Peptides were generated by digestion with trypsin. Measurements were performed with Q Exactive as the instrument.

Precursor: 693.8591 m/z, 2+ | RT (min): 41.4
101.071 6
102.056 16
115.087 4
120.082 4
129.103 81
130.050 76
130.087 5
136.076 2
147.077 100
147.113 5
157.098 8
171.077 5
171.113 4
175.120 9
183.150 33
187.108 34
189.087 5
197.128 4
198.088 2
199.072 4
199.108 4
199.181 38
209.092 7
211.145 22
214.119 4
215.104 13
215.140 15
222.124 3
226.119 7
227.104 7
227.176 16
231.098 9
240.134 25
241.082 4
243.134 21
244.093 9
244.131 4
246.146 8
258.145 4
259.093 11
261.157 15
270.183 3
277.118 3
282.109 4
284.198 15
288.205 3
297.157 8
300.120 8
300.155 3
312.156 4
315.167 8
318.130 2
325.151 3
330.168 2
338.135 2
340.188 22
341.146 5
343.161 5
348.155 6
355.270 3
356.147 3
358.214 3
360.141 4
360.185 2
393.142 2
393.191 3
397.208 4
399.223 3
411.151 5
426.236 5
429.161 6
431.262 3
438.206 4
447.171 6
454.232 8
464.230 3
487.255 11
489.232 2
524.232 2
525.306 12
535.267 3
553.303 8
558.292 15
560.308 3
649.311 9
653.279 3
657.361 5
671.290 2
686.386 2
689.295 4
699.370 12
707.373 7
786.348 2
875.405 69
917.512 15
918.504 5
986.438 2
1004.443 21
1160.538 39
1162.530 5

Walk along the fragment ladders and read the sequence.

With a charge of 2+, the precursor at m/z 693.8591 amounts to 1385.704 Da as a neutral molecule.

y ladder (C-terminus first), start = water + proton (19.018):
y1 175.120: +156.102 = R
y3 393.191: +218.071 = tentatively A + M(+15.99), or M + S, order unknown
y4 464.230: +71.039 = A
y5 535.267: +71.037 = A
y6 649.311: +114.044 = N
y8 875.405: +226.094 = tentatively E + P, order unknown
y9 1004.443: +129.038 = E
y(n) 1160.538: +156.095 = tentatively R, or G + V, order unknown
Taking the last y ion from MH+ leaves 226.17 = a mass that would fit L/I + L/I

From a start of one proton (1.007), the b ions read from the N-terminal end:
b2 227.176: +226.169 = a mass that would fit L/I + L/I
b3 284.198: +57.022 = G

Between the cleavages of b 284.198 and y 1004.443, by the precursor mass: 99.08 = V

Combined: [gap 226.169]GVE[gap 226.094]NAA[gap 218.071]R. These steps give only the mass of each gap.

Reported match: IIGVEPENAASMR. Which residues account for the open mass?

226.169 Da is II, whose residues add up to 226.168.
226.094 Da is PE, whose residues add up to 226.095.
218.071 Da is SM, whose residues add up to 218.073.
Peptide mass: 1385.697 Da (calculated).

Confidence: firm, 99%
Fragment assignments: y1 175.120; y3 393.191; y4 464.230; y5 535.267; y6 649.311; y8 875.405; y8^2 438.206; y9 1004.443; y11 1160.538; b2 227.176; b3 284.198; y9-H2O 986.438; a2 199.181; int. IGV 270.183; int. EPE-H2O 338.135; int. PEN 341.146; int. EPE 356.147; int. IGVE 399.223; imm. E 102.056
Likely co-fragmented peptide: IESTEEPIEGGVQ/2 at m/z 694.34, with y1 147.077; b2 243.134; y2 246.146; b3 330.168; y5 489.232; b6 689.295; y7 699.370; b7 786.348